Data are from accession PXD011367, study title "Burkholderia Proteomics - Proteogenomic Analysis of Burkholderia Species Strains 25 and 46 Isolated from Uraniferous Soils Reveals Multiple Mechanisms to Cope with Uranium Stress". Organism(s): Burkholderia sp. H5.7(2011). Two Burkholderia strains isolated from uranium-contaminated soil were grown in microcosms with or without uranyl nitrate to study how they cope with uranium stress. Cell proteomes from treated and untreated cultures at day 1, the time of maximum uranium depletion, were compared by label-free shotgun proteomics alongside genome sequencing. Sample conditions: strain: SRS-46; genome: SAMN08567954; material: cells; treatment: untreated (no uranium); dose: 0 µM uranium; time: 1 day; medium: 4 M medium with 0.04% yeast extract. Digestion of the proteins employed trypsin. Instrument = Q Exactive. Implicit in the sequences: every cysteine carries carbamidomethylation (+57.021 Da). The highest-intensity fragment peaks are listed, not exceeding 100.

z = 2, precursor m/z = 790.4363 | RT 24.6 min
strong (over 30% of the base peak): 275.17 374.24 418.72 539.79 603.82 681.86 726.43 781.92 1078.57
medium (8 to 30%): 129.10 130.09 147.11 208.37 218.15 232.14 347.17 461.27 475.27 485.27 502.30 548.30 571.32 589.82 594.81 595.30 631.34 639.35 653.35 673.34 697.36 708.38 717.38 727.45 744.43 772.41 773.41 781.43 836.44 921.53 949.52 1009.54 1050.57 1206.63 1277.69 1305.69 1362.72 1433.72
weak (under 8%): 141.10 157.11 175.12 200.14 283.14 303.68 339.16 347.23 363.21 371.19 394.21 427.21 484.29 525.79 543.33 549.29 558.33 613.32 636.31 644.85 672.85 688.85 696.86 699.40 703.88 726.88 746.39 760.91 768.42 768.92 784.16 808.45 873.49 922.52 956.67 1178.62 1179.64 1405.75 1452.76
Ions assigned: y1 +K (147.11) | y2 +A (218.15) | y3 +G (275.17) | y4 +V (374.24) | y5 +Q (502.30) | y6 +E (631.34) | y7 +I (744.43) | y9 +HQ (1009.54) | b5 (571.32) | b6 +H (708.38) | b7 +Q (836.44) | b7 2+ (418.72) | b8 +I (949.52) | b8 2+ (475.27) | b9 +E (1078.57) | b9 2+ (539.79) | b10 +Q (1206.63) | b10 2+ (603.82) | b11 +V (1305.69) | b11 2+ (653.35) | b12 +G (1362.72) | b12 2+ (681.86) | b13 2+ +A (717.38) | y1-H2O (129.10) | y1-NH3 (130.09) | y2-H2O (200.14) | y5-NH3 (485.27) | y6-H2O (613.32) | y13-H2O (1405.75) | y13-NH3 2+ (703.88) | b10-H2O 2+ (594.81) | b10-NH3 2+ (595.30) | b12-H2O 2+ (672.85) | b12-NH3 2+ (673.34) | a7 (808.45) | a8 (921.53) | a9 (1050.57) | a10 (1178.62) | p-H2O 2+ (781.43) | p-NH3 2+ (781.92) | internal QIE (371.19)
Plausible peptides:
- RLTAEHQIEQVGAK (near certain, 99%)
Modified residues: none
Formula: C67H114N22O22
Calculated mass: 1578.8478 Da
Mass error: +6.5 ppm
Explained intensity: 73%
Bonds covered: 9 of 13
Measured neutral mass: 1578.858 Da
Stretches of unproven order: R1-E5